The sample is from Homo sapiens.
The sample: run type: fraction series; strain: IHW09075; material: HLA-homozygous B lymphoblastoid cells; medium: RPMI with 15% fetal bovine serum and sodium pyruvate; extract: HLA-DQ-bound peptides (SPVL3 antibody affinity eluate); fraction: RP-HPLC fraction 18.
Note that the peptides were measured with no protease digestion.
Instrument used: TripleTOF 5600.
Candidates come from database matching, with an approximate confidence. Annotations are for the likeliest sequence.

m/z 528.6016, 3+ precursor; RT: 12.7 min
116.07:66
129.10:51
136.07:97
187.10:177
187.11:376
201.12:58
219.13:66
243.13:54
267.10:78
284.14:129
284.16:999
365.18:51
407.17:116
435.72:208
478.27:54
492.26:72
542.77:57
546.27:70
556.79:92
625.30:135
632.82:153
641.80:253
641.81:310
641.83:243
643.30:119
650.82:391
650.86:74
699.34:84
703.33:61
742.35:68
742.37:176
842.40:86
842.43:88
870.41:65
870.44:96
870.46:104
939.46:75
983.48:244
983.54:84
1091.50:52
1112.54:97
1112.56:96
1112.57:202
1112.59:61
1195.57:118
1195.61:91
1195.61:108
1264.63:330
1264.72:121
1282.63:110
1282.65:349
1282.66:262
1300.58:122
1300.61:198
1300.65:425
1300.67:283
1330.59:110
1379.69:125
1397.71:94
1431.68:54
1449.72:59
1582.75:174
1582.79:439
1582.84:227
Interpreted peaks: 187.11 (y2), 284.16 (y3), 842.43 (y8), 407.17 (b4), 643.30 (b6), 742.37 (b7), 870.41 (b8), 435.72 (b8²⁺), 983.48 (b9), 492.26 (b9²⁺), 1112.54 (b10), 556.79 (b10²⁺), 1300.61 (b12), 650.82 (b12²⁺), 1397.71 (b13), 699.34 (b13²⁺), 625.30 (b6-H2O), 1195.57 (b11-H2O), 1282.63 (b12-H2O), 641.81 (b12-H2O²⁺), 1379.69 (b13-H2O), 243.13 (internal IE), 478.27 (internal HVQI)
Match: GPHDVHVQIETSPPA (99%)
Theoretical neutral mass: 1582.7740 Da | Precursor error: +5.7 ppm | Matched intensity: 43% | Backbone bonds with an ion: 8 of 14 | Source protein: L-amino-acid oxidase (IL4I1, Q96RQ9) | Location: 293-307 | Species: Homo sapiens | Precursor neutral mass: 1582.783 Da